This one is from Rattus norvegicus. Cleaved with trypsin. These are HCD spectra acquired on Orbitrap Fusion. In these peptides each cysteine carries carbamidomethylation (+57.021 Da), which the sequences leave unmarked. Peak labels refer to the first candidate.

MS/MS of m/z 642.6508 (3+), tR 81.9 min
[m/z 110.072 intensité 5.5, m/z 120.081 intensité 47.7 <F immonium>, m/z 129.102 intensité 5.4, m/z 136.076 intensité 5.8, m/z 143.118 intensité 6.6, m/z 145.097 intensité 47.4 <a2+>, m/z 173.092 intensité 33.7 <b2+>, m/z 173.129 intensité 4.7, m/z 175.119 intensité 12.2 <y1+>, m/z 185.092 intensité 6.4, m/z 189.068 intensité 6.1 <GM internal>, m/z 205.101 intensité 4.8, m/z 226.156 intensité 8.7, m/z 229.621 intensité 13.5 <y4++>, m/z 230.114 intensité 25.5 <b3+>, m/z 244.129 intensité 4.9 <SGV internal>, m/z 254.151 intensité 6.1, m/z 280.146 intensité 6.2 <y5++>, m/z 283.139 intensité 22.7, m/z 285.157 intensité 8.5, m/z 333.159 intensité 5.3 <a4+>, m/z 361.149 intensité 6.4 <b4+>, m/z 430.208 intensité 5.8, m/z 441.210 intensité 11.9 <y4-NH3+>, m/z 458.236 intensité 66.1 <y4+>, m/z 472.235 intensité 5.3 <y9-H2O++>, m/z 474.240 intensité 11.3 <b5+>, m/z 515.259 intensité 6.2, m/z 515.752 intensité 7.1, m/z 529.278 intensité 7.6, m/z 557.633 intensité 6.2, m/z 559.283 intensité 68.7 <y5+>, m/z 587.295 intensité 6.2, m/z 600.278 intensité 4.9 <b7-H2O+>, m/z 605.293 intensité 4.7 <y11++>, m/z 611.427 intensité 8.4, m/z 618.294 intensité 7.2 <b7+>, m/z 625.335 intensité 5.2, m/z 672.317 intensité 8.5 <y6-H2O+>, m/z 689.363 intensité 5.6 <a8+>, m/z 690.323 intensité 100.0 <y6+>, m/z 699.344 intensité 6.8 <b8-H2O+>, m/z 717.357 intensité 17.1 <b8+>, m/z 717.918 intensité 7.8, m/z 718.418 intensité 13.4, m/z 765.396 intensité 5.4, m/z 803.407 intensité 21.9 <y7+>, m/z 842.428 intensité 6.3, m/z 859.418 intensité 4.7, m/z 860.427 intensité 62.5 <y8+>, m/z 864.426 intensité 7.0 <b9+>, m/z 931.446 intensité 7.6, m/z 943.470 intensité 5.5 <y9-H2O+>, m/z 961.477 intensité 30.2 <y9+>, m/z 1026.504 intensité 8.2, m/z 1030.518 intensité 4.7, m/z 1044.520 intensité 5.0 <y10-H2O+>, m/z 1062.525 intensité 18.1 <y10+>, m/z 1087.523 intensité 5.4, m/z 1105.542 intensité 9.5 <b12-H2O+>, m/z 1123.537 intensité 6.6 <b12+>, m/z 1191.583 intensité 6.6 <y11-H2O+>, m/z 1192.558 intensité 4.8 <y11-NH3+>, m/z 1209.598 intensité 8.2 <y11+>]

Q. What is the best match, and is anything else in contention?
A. TAGMLSGVFTTGIMTPGER (confidence 99%)

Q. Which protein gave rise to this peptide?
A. Mitochondrial carnitine/acylcarnitine carrier protein (Slc25a20, P97521), residues 115 to 133.

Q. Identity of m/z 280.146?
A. m/z 280.146: y5++, the last 5 residues (TPGER), charge 2+.

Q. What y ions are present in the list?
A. y1, y4, y5, y6, y7, y8, y9, y10 and y11.